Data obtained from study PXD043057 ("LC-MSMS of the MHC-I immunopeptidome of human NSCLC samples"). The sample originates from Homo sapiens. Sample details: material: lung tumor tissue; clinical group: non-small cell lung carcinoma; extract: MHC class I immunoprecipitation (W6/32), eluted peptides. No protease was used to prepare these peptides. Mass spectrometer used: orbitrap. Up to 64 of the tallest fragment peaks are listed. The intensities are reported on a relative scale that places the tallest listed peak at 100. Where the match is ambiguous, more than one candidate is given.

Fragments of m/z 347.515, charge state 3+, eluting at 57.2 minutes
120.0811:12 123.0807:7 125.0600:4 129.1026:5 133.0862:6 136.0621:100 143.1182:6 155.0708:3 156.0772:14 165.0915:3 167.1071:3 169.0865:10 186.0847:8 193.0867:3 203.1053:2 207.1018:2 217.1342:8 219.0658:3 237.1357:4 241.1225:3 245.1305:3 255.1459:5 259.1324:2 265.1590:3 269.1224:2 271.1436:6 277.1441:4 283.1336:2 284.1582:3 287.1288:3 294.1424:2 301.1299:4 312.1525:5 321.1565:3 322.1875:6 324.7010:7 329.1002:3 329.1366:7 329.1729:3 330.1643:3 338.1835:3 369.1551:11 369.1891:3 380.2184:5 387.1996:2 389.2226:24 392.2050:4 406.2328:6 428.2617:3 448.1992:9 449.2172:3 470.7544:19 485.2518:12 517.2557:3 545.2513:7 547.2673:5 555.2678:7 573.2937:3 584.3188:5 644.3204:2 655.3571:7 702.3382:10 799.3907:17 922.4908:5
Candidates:
#1 VAAPFYHVH [high]
Mods: none
Chemical formula: C51H69N13O11
Matched intensity: 17%
Cleavages seen: 6 of 8
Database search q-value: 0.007
Protein match: Integrin alpha-E (ITGAE, P38570)
Taxon: Homo sapiens
Order not fixed by the main ion series: V1-A3
Ion assignments: 799.3907 is y6 | 156.0772 is y1 | 120.0811 is F immonium | 702.3382 is y5 | 555.2678 is y4 | 143.1182 is a2 | 255.1459 is y2 | 392.2050 is y3 | 237.1357 is y2-H2O